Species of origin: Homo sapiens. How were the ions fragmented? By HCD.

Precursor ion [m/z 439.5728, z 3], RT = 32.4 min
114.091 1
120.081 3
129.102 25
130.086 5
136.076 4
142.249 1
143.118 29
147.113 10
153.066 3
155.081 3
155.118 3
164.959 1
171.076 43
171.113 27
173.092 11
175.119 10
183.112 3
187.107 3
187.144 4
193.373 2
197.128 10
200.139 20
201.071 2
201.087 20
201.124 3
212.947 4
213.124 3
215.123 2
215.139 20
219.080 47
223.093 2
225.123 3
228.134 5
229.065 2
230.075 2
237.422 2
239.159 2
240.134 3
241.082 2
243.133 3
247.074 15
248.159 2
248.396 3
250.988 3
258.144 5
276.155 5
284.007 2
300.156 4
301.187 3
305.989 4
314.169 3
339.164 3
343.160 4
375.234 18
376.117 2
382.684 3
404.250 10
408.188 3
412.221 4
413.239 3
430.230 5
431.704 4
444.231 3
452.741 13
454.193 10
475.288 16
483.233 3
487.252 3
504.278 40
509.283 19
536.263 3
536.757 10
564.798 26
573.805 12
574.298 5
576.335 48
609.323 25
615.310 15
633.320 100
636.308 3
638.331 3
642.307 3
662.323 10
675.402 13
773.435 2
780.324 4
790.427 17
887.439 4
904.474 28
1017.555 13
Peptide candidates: {"VAELNDVTAKVAS": "99%"}
Mods: none | Intensity explained: 37% | Source protein: RING finger protein 141 (RNF141, Q8WVD5) | Location: 42-54 | Species: Homo sapiens | Residues whose order the peaks leave open: V11-S13
Assigned peaks: 576.34 y6 | 143.12 a2 | 904.47 y9 | 171.11 b2 | 564.80 y11-H2O++ | 609.32 y12++ | 509.28 y10++ | 790.43 y8 | 475.29 y5 | 1017.56 y10 | 675.40 y7 | 452.74 y9++ | 573.81 y11++ | 404.25 y4 | 276.16 y3 | 258.14 y3-H2O | 343.16 internal-LND | 300.16 b3 | 887.44 y9-NH3 | 314.17 internal-AEL | 642.31 b6 | 444.23 y9-NH3++ | 301.19 internal-TAK | 413.24 b4